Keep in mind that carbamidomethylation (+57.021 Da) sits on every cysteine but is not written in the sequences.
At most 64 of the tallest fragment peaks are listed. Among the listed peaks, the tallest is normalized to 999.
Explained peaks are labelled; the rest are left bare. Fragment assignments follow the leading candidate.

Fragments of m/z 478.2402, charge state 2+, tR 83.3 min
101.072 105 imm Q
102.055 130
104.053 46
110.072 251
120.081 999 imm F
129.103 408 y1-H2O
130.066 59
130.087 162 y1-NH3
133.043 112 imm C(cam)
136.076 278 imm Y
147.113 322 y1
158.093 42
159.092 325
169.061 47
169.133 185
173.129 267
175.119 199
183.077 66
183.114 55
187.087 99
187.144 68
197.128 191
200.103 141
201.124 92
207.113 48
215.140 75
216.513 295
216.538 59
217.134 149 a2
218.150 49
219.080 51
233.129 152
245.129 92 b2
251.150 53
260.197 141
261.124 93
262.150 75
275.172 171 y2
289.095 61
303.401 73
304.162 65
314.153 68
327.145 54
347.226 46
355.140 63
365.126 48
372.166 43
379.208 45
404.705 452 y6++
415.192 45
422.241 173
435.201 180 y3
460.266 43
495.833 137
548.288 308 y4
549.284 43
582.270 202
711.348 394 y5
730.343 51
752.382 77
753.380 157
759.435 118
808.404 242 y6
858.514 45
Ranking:
* FPYLCQK [0.99]
Chemical formula: C45H66N10O11S
Theoretical neutral mass: 954.4633 Da
Matched intensity: 47%
Cleavages seen: 6 of 6
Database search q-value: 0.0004
Residues whose order the peaks leave open: none

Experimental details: The biological material was derived from Homo sapiens. Sample details: material: brain tissue; clinical group: idiopathic Parkinson's disease. The digest was prepared with trypsin. Instrument and fragmentation method: Q Exactive HF, HCD.